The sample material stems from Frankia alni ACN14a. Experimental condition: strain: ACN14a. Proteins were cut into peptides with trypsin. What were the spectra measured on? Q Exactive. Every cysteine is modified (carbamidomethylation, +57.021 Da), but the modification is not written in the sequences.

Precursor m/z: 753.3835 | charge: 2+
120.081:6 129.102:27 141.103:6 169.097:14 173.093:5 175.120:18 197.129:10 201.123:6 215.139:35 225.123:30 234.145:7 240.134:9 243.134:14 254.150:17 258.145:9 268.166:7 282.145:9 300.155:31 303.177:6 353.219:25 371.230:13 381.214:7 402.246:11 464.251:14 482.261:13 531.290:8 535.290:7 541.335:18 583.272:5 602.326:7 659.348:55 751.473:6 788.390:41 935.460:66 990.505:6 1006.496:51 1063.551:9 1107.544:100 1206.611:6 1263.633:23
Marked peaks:
175.12: y1
303.18: y2
402.25: y3
531.29: y4
602.33: y5
659.35: y6
788.39: y7
935.46: y8
1006.50: y9
1107.54: y10
1206.61: y11
1263.63: y12
243.13: b2
300.16: b3
225.12: b2-H2O
282.15: b3-H2O
381.21: b4-H2O
482.26: b5-H2O
215.14: a2
173.09: internal TA
201.12: internal VT
240.13: internal GVT-H2O
258.15: internal GVT
371.23: internal LGVT
120.08: immonium F
Best candidate: ELGVTAFEGAEVQR
Est. probability: 99%
Molecular formula: C65H104N18O23 | Calculated mass: 1504.7522 Da | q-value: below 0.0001 | Protein: Halogenase (FRAAL4634, Q0RGW0) | Location: 116-129 | Organism: Frankia alni | Observed mass: 1504.752 Da | Residues whose order the peaks leave open: E1-L2